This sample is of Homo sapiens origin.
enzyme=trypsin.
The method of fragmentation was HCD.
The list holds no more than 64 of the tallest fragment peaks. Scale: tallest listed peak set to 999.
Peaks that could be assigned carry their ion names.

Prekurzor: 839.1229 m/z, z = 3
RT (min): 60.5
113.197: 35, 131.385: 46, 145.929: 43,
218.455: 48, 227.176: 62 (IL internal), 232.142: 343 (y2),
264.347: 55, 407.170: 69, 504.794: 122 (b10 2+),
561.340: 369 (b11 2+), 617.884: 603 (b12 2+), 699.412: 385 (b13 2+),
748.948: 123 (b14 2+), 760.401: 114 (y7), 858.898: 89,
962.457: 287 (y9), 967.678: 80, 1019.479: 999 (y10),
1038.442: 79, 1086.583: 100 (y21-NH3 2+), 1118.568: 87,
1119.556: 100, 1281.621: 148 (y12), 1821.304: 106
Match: VNLTGKAPNILLYVGSDSQEALGR
Assignment confidence: good
Elemental formula: C110H183N31O36 | Explained intensity: 81% | From protein: Biotin--protein ligase (HLCS, P50747) | Position in protein: 155-178 | Protein's organism: Homo sapiens | Neutral mass: 2514.347 Da